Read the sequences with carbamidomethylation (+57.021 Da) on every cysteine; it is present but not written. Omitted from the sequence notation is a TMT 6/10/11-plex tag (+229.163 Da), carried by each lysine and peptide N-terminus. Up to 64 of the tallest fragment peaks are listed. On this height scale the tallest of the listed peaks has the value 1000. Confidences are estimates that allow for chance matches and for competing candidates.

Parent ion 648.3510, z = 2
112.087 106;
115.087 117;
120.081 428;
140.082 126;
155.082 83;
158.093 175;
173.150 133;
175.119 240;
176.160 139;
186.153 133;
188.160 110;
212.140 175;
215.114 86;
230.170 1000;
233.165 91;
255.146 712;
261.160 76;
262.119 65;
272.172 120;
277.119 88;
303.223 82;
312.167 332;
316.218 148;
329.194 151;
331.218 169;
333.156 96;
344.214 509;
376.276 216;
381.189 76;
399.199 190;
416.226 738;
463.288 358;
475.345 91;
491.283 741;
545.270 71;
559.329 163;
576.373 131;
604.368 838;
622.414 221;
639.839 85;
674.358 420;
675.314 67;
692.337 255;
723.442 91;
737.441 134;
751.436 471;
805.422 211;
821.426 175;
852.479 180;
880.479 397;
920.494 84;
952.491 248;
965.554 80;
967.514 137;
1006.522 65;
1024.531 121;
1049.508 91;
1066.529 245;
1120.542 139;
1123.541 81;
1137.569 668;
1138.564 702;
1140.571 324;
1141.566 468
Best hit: NFIFESGPR
How sure: 99%
Other possibilities: none in contention
Modified residues: only the fixed ones | Elemental formula: C57[13C]4H91N14[15N]O16 | Matched intensity: 62% | Bond coverage: 8 of 8 | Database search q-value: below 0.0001 | Species: Drosophila melanogaster | Observed mass: 1294.687 Da
Assigned peaks:
112.087 106 = imm. R-NH3;
115.087 117 = n/a;
120.081 428 = imm. F;
140.082 126 = n/a;
155.082 83 = int(GP);
158.093 175 = y1-NH3+;
173.150 133 = n/a;
175.119 240 = y1+;
176.160 139 = n/a;
186.153 133 = n/a;
188.160 110 = n/a;
212.140 175 = n/a;
215.114 86 = n/a;
230.170 1000 = whole tag;
233.165 91 = int(FI-CO);
255.146 712 = y2-NH3+;
261.160 76 = int(FI);
262.119 65 = n/a;
272.172 120 = y2+;
277.119 88 = int(FE);
303.223 82 = n/a;
312.167 332 = y3-NH3+;
316.218 148 = a1+;
329.194 151 = y3+;
331.218 169 = n/a;
333.156 96 = n/a;
344.214 509 = b1+;
376.276 216 = n/a;
381.189 76 = n/a;
399.199 190 = y4-NH3+;
416.226 738 = y4+;
463.288 358 = a2+;
475.345 91 = n/a;
491.283 741 = b2+;
545.270 71 = y5+;
559.329 163 = n/a;
576.373 131 = a3+;
604.368 838 = b3+;
622.414 221 = n/a;
639.839 85 = precursor-NH3++;
674.358 420 = n/a;
675.314 67 = y6-NH3+;
692.337 255 = y6+;
723.442 91 = a4+;
737.441 134 = n/a;
751.436 471 = b4+;
805.422 211 = y7+;
821.426 175 = n/a;
852.479 180 = a5+;
880.479 397 = b5+;
920.494 84 = n/a;
952.491 248 = y8+;
965.554 80 = n/a;
967.514 137 = b6+;
1006.522 65 = b7-H2O+;
1024.531 121 = b7+;
1049.508 91 = n/a;
1066.529 245 = n/a;
1120.542 139 = n/a;
1123.541 81 = n/a;
1137.569 668 = n/a;
1138.564 702 = n/a;
1140.571 324 = n/a;
1141.566 468 = n/a

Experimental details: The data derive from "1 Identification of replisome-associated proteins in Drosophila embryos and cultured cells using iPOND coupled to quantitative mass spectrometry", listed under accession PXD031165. organism=Drosophila melanogaster. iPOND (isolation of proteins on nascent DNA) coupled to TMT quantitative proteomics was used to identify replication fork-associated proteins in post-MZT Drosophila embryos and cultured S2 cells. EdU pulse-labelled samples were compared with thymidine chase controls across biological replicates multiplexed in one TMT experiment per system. Proteolysis was carried out with trypsin. Fragmentation type: HCD.